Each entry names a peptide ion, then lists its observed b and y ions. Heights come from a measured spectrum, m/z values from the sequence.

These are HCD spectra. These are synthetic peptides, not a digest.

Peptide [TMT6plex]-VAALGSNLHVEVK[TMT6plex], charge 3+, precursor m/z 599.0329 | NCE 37
329.239/11%(b(1)) 376.276/49%(y(1)) 400.276/11%(b(2)) 420.761/24%(y(5)++) 471.313/30%(b(3))
475.344/40%(y(2)) 477.303/2%(y(6)++) 534.324/1%(y(7)++) 546.822/29%(b(9)++) 584.397/25%(b(4))
596.356/8%(b(10)++) 604.387/100%(y(3)) 641.418/22%(b(5)) 660.877/10%(b(11)++) 662.893/2%(y(10)++)
698.411/2%(y(11)++) 703.455/91%(y(4)) 728.450/25%(b(6)) 733.930/3%(y(12)++) 840.514/25%(y(5))
842.493/87%(b(7)) 953.598/2%(y(6)) 955.577/59%(b(8)) 1092.636/1%(b(9)) 1211.695/2%(y(9))

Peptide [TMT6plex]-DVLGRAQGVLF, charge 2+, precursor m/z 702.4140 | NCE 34
166.086/15%(y(1)) 279.170/33%(y(2)) 345.197/62%(b(1)) 378.239/1%(y(3)) 385.740/22%(b(5)++)
421.258/9%(b(6)++) 444.266/25%(b(2)) 485.288/16%(b(7)++) 513.798/33%(b(8)++) 557.350/24%(b(3))
563.333/98%(b(9)++) 614.371/8%(b(4)) 619.875/100%(b(10)++) 770.472/5%(b(5)) 790.457/3%(y(7))
841.509/2%(b(6)) 847.478/13%(y(8)) 960.562/17%(y(9)) 969.568/2%(b(7)) 1026.589/4%(b(8))
1059.631/34%(y(10)) 1125.658/9%(b(9))

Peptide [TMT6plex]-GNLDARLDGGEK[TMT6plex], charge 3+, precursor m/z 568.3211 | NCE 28
376.276/3%(y(1)) 424.240/1%(y(6)++) 428.746/5%(b(6)++) 485.288/3%(b(7)++) 537.809/100%(y(8)++)
542.801/96%(b(8)++) 562.340/3%(y(3)) 619.361/50%(y(4)) 629.346/47%(b(4)) 734.388/4%(y(5))
847.472/1%(y(6))

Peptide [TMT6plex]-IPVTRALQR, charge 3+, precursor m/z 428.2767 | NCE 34
175.119/48%(y(1)) 208.634/1%(y(3)++) 303.178/10%(y(2)) 322.204/4%(y(5)++) 343.254/100%(b(1))
372.727/3%(y(6)++) 398.766/20%(b(5)++) 416.262/16%(y(3)) 434.284/12%(b(6)++) 440.307/3%(b(2))
470.788/80%(y(8)++) 487.299/35%(y(4)) 490.826/31%(b(7)++) 539.375/36%(b(3)) 554.856/43%(b(8)++)
640.423/6%(b(4)) 940.569/2%(y(8))

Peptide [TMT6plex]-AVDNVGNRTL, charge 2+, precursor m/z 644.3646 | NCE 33
233.150/12%(y(2)) 301.207/26%(b(1)) 389.251/4%(y(3)) 400.276/16%(b(2)) 515.303/100%(b(3))
528.293/54%(b(8)++) 560.315/9%(y(5)) 578.817/24%(b(9)++) 629.346/20%(b(4)) 659.383/7%(y(6))
728.414/20%(b(5)) 773.426/85%(y(7)) 785.435/10%(b(6)) 888.453/11%(y(8)) 899.478/6%(b(7))
987.522/15%(y(9))

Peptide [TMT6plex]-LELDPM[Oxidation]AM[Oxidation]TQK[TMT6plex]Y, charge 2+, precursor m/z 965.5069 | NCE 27
343.254/6%(b(1)) 472.297/12%(b(2)) 585.381/12%(b(3)) 700.408/100%(b(4)) 874.970/12%(b(11)++)
1230.606/35%(y(8))

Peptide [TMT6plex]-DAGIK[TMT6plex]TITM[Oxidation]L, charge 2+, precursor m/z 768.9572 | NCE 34
279.137/6%(y(2)) 345.197/47%(b(1)) 380.185/8%(y(3)) 416.234/16%(b(2)) 472.302/33%(b(5)++)
473.256/15%(b(3)) 522.826/66%(b(6)++) 579.368/96%(b(7)++) 586.340/20%(b(4)) 629.892/100%(b(8)++)
703.410/21%(b(9)++) 943.598/4%(b(5)) 951.575/3%(y(6)) 1044.645/5%(b(6)) 1121.680/2%(y(8))
1157.729/5%(b(7)) 1192.717/4%(y(9))

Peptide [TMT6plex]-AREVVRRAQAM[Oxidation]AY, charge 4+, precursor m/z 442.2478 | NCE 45
182.081/100%(y(1)) 229.158/22%(b(2)++) 253.118/8%(y(2)) 293.679/13%(b(3)++) 301.207/13%(b(1))
314.201/5%(b(6)+++) 343.213/10%(b(4)++) 366.235/13%(b(7)+++) 389.914/53%(b(8)+++) 392.748/3%(b(5)++)
432.600/68%(b(9)+++) 456.279/25%(b(10)+++) 457.308/5%(b(2)) 470.798/12%(b(6)++) 505.291/2%(b(11)+++)
586.351/3%(b(3)) 648.397/12%(b(9)++) 683.915/5%(b(10)++)